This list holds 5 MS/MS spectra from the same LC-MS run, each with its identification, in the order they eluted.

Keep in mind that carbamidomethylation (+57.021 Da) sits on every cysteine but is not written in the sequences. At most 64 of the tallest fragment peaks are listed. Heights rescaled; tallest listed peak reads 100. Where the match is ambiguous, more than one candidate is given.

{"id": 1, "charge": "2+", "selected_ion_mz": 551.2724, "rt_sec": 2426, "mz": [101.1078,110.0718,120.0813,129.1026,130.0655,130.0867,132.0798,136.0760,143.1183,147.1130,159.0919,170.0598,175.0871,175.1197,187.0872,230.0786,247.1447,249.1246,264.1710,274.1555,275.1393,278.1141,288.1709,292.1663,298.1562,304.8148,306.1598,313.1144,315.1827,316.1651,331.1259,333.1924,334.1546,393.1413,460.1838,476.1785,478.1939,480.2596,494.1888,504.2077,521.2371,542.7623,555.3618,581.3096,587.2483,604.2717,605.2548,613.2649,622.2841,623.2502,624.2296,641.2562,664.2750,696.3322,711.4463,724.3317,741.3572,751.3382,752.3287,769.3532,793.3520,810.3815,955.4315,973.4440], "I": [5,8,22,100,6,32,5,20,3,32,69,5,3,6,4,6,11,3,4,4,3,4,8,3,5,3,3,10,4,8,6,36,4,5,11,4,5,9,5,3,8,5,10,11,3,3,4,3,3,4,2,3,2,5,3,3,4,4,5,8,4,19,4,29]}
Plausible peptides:
  KYNDTFWK	99%
Mods: none
Formula: C53H72N12O14
Monoisotopic mass: 1100.5291 Da
Mass error: +1.0 ppm
Neutral mass: 1100.530 Da
Marked peaks: a1 (101.1078), immonium F (120.0813), y1-H2O (129.1026), y1-NH3 (130.0867), immonium Y (136.0760), y1 (147.1130), immonium W (159.0919), int(ND) (230.0786), int(TF) (249.1246), a2 (264.1710), b2-H2O (274.1555), b2-NH3 (275.1393), int(YN) (278.1141), b2 (292.1663), int(FW-CO) (306.1598), int(NDT-H2O) (313.1144), y2-H2O (315.1827), y2-NH3 (316.1651), int(NDT) (331.1259), y2 (333.1924), int(FW) (334.1546), int(YND) (393.1413), int(NDTF) (478.1939), y3 (480.2596), int(YNDT) (494.1888), b4-NH3 (504.2077), b4 (521.2371), p-NH3 2+ (542.7623), y4 (581.3096), b5-H2O (604.2717), b5-NH3 (605.2548), b5 (622.2841), y5 (696.3322), a6 (741.3572), b6-H2O (751.3382), b6-NH3 (752.3287), b6 (769.3532), y6-NH3 (793.3520), y6 (810.3815), b7 (955.4315), y7 (973.4440)

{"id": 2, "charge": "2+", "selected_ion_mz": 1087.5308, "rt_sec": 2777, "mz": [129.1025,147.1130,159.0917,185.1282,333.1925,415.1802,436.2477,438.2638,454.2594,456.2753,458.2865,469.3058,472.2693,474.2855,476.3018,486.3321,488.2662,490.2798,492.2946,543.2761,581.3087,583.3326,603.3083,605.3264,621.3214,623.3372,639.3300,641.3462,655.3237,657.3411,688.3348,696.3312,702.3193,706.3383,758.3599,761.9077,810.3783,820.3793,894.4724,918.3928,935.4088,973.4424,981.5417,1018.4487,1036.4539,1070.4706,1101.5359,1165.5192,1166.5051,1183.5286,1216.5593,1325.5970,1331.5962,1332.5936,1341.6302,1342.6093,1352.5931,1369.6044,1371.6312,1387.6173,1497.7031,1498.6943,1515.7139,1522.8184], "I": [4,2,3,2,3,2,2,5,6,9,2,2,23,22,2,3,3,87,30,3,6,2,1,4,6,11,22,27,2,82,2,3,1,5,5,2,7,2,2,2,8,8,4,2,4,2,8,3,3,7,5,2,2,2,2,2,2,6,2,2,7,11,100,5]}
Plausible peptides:
  (carb)-DMIKKIADDKYNDTFWK	99%
Mods: carbamylation on the N-terminus
Formula: C98H148N24O30S
Monoisotopic mass: 2173.0514 Da
Mass error: -2.0 ppm
Neutral mass: 2173.047 Da
Marked peaks: y1-H2O (129.1025), y1 (147.1130), immonium W (159.0917), y2 (333.1925), int(IADD) (415.1802), y4 (581.3087), b5-H2O (641.3462), y5 (696.3312), y12 2+ (758.3599), y6 (810.3783), y7 (973.4424), y8 (1101.5359), y9 (1216.5593), y10 (1331.5962), y10 13C (1332.5936), y12-H2O (1497.7031), y12-NH3 (1498.6943), y12 (1515.7139)

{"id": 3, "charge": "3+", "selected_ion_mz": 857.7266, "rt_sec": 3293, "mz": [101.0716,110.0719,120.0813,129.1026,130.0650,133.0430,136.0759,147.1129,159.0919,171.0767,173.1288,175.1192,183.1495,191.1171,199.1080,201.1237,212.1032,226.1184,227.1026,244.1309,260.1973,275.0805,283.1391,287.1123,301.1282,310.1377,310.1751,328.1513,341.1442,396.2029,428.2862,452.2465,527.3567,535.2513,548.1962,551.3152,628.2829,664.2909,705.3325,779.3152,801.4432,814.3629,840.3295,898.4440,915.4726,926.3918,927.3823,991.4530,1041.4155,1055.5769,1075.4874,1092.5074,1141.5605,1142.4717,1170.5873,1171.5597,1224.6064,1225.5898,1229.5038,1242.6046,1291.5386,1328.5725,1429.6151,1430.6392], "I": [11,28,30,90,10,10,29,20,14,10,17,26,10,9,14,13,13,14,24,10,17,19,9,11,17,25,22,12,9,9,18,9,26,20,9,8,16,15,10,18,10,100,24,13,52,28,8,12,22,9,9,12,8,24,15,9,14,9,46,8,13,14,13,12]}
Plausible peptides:
  KTVVVNCNPETVSTDFDECDKL with an M+1 precursor	90%
Mods: only the fixed ones
Formula: C107H172N28O41S2
Monoisotopic mass: 2569.1676 Da
Neutral mass: 2570.158 Da (M+1 peak)
Marked peaks: immonium F (120.0813), immonium C(cam) (133.0430), y2 (260.1973), int(PET-H2O) (310.1377), int(PET) (328.1513), int(NPE) (341.1442), b4 (428.2862), b5 (527.3567), y4 (535.2513), y5 (664.2909), y6 (779.3152), b7 (801.4432), b8-NH3 (898.4440), b8 (915.4726), y7 (926.3918), y8 (1041.4155), b10 (1141.5605), y9 (1142.4717), b11-H2O (1224.6064), b11-NH3 (1225.5898), y10 (1229.5038), b11 (1242.6046), y11 (1328.5725), y12 (1429.6151)

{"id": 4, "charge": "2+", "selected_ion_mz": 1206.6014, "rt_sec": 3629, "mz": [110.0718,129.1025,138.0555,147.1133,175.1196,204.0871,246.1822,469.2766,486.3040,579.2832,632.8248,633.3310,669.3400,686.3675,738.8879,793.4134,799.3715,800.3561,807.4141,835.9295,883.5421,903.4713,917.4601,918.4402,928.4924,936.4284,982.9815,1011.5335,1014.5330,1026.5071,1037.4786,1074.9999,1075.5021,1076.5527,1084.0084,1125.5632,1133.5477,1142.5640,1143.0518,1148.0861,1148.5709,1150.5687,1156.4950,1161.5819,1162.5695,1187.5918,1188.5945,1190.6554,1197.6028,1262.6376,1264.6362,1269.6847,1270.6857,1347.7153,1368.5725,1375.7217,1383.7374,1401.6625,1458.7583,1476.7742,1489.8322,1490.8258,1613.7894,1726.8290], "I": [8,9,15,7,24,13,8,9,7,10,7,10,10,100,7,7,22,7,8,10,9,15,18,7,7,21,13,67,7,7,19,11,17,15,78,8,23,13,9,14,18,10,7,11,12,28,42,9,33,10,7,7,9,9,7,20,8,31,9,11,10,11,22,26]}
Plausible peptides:
  RIMGLDLPDGGHLTHGYMSDVK	90%
Mods: none
Formula: C104H166N30O32S2
Monoisotopic mass: 2411.1726 Da
Mass error: +6.5 ppm
Neutral mass: 2411.188 Da
Marked peaks: immonium H (110.0718), y1-H2O (129.1025), y1 (147.1133), y2 (246.1822), y5 (579.2832), b6-NH3 (669.3400), b6 (686.3675), b14 2+ (738.8879), y7 (799.3715), b15 2+ (807.4141), b16 2+ (835.9295), b17 2+ (917.4601), y8 (936.4284), b18 2+ (982.9815), b9 (1011.5335), b19 2+ (1026.5071), y9 (1037.4786), b20-H2O 2+ (1074.9999), b20-NH3 2+ (1075.5021), b20 2+ (1084.0084), b21 2+ (1133.5477), y10 (1150.5687), p-H2O 2+ (1197.6028), b12 (1262.6376), b13 (1375.7217), y13 (1401.6625), b14-H2O (1458.7583), b14 (1476.7742), y16 (1726.8290)

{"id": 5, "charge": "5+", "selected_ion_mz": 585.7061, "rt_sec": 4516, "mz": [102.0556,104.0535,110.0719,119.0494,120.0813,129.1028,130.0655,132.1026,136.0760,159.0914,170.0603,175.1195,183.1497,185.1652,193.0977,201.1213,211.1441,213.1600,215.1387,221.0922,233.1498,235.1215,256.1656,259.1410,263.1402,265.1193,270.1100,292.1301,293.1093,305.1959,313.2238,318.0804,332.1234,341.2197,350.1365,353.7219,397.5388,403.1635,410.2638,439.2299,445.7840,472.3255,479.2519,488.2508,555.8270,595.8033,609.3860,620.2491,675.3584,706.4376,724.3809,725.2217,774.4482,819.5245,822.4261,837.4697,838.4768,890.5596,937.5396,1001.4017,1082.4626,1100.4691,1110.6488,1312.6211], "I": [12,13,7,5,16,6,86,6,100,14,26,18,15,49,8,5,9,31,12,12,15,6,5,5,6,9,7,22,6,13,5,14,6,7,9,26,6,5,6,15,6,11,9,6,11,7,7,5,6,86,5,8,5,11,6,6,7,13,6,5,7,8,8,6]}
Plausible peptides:
  IVMDSGDGVTHTVPIYEGYALPHAILR	90%
Mods: none
Formula: C132H206N34O39S
Monoisotopic mass: 2923.4902 Da
Mass error: +1.3 ppm
Neutral mass: 2923.494 Da
Marked peaks: immonium E (102.0556), immonium M (104.0535), immonium H (110.0719), immonium Y (136.0760), y1 (175.1195), int(PI-CO) (183.1497), a2 (185.1652), int(GY-CO) (193.0977), int(PI) (211.1441), b2 (213.1600), int(GY) (221.0922), int(PH) (235.1215), int(GYA) (292.1301), y5 2+ (305.1959), int(YEG-H2O) (332.1234), int(YEG) (350.1365), y6 2+ (353.7219), y7 2+ (410.2638), int(VTHT) (439.2299), y8 2+ (445.7840), y4 (472.3255), y10 2+ (555.8270), y5 (609.3860), y6 (706.4376), y7 (819.5245), y8 (890.5596), y10 (1110.6488), b13 (1312.6211)

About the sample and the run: The sample material stems from Homo sapiens. The sample: material: liver tissue; method: LC-MS/MS, Q Exactive HF. Fragmentation = HCD.